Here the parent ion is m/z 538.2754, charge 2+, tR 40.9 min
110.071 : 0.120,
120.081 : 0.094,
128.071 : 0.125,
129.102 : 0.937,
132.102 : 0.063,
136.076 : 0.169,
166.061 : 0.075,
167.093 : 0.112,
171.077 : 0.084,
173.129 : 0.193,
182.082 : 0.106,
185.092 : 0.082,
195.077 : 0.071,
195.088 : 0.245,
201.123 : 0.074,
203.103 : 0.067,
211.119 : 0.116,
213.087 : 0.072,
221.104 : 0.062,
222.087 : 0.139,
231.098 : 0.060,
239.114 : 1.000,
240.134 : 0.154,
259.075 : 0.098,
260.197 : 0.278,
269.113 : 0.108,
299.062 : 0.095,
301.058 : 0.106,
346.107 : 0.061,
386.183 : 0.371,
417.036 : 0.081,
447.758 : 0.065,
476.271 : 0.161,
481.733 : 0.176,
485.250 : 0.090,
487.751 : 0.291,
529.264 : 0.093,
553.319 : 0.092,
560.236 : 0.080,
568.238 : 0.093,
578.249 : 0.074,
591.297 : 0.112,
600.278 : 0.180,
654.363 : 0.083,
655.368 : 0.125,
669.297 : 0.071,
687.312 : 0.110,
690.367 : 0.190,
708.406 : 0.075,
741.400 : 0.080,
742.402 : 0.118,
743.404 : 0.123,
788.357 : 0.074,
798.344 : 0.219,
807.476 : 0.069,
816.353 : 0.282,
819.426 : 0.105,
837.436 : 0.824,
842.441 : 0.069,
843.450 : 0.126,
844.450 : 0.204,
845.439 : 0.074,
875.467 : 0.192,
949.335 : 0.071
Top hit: THFVDSEKL
Match probability: 0.99
PTMs: none; Chemical formula: C48H74N12O16; Monoisotopic mass: 1074.5346 Da; Error: +1.6 ppm; Explained intensity: 47%; Cleavages seen: 8 of 8; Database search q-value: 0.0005; Protein: 3-hydroxyisobutyryl-CoA hydrolase, mitochondrial (HIBCH, Q6NVY1); Protein positions: 214-222; Precursor neutral mass: 1074.536 Da
Explained peaks:
m/z 239.114: b2
m/z 837.436: y7
m/z 386.183: b3
m/z 487.751: y8^2+
m/z 816.353: b7
m/z 260.197: y2
m/z 798.344: b7-H2O
m/z 690.367: y6
m/z 600.278: b5
m/z 476.271: y4
m/z 110.071: immonium H
m/z 211.119: a2
m/z 591.297: y5
m/z 687.312: b6
m/z 819.426: y7-H2O
m/z 120.081: immonium F
m/z 485.250: b4
m/z 788.357: a7
m/z 669.297: b6-H2O
m/z 132.102: y1
m/z 221.104: b2-H2O

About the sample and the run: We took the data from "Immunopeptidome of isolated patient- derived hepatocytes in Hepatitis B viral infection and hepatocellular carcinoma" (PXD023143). This sample is of Homo sapiens origin. The sample: extract: HLA-I bound peptides (immunoprecipitation). No protease digestion was performed before the peptides were measured. MS instrument: Orbitrap Fusion Lumos | fragmentation: HCD.